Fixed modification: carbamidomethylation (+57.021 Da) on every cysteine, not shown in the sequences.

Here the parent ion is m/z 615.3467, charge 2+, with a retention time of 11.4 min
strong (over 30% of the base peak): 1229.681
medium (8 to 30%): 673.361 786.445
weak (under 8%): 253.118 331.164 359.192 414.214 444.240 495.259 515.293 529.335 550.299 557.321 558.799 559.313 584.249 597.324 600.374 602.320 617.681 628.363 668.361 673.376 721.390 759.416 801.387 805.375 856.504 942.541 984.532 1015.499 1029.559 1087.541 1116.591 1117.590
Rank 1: ISDKLAQVEAR, almost certain
Modifications: none | Chemical formula: C52H92N16O18 | Share of listed intensity explained: 73% | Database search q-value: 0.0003 | Neutral mass: 1228.679 Da
Annotated peaks: 444.240 (b4); 515.293 (y9++); 557.321 (b5); 558.799 (y10++); 602.320 (y5); 628.363 (b6); 673.361 (y6); 786.445 (y7); 984.532 (b9); 1029.559 (y9); 1116.591 (y10); 1117.590 (y10 13C); 1229.681 (prec)

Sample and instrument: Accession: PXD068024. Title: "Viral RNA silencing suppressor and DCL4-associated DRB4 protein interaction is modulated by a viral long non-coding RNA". The origin of the sample is Nicotiana benthamiana. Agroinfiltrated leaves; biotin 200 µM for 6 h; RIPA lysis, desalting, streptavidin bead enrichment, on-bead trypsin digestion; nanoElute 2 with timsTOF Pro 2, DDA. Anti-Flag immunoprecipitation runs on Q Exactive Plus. Sample details: material: leaf; treatment: TurboID-EYFP-p14 (bait); extract: streptavidin enrichment of biotinylated proteins; dose: 200 µM biotin; time: 40 h post-infiltration plus 6 h biotin; method: timsTOF Pro 2, DDA. Enzymatic digestion was performed using trypsin.